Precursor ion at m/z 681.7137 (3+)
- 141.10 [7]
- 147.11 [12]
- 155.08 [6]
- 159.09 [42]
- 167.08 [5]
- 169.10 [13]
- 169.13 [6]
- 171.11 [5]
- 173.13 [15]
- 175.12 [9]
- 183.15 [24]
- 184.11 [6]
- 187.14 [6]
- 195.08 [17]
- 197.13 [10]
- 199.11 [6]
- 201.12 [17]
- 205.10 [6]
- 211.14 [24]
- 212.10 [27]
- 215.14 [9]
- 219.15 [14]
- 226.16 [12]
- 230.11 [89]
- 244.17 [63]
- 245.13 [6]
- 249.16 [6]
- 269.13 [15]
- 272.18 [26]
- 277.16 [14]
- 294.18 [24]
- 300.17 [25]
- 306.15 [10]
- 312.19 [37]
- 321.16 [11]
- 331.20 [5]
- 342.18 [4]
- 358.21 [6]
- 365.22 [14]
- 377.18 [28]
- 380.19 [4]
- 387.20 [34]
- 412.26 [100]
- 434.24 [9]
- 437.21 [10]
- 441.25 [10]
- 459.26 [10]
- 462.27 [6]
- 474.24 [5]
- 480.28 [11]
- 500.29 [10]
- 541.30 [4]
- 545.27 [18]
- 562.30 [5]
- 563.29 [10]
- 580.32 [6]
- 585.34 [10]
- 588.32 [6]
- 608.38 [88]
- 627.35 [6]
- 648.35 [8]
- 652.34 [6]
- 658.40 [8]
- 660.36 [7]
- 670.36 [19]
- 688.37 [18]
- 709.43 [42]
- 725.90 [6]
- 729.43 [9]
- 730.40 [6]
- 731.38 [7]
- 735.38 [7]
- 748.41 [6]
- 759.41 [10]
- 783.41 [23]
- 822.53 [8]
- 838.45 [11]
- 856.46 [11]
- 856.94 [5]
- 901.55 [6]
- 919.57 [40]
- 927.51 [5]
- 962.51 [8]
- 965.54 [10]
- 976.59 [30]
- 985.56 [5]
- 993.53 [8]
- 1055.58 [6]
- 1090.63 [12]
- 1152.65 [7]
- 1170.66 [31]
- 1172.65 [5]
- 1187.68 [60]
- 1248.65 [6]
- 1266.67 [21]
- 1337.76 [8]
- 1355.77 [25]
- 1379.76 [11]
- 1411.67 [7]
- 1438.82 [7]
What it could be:
* TQFPLTPAPNGPLTPVPAPK (secure, 99%)
PTMs: none
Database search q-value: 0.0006
Protein: Uncharacterized protein (SMACR_06902, A0A8S8ZYG8)
Location: 100-119
Species: Sordaria macrospora
Matched peaks: 141.10 = PA-28 internal, 147.11 = y1, 155.08 = GP internal, 169.10 = PA internal, 169.13 = PV-28 internal, 171.11 = TP-28 internal, 183.15 = PL-28 internal, 187.14 = LT-28 internal, 197.13 = PV internal, 199.11 = TP internal, 211.14 = PL internal, 212.10 = b2-18, 215.14 = LT internal, 226.16 = y2-18, 230.11 = b2, 244.17 = y2, 245.13 = FP internal, 269.13 = PNG internal, 294.18 = PVP internal, 312.19 = PLT internal, 358.21 = FPL internal, 365.22 = PVPA internal, 377.18 = b3, 380.19 = PAPN internal, 412.26 = y4, 459.26 = FPLT internal, 462.27 = PVPAP internal, 474.24 = b4, 480.28 = y10-17(2+), 585.34 = y12-18(2+), 608.38 = y6, 670.36 = b6-18, 688.37 = b6, 709.43 = y7, 838.45 = b8-18, 856.46 = b8, 901.55 = y9-18, 919.57 = y9, 976.59 = y10, 1090.63 = y11, 1170.66 = y12-17, 1187.68 = y12, 1337.76 = y14-18, 1355.77 = y14, 1438.82 = y15-18

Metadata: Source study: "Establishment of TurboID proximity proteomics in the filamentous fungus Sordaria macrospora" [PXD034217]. The specimen is from Sordaria macrospora. The sample: material: mycelium; medium: Sordaria Westergaard's medium with 50 nM biotin and 40 mg/L arginine; time: 4 days growth; treatment: biotin boost 10 µM, 30 min; extract: biotin affinity purification (Strep-Tactin). The digesting enzyme was trypsin. MS/MS acquired on Q Exactive HF. The software merged each recognised isotope cluster into one peak at charge 1.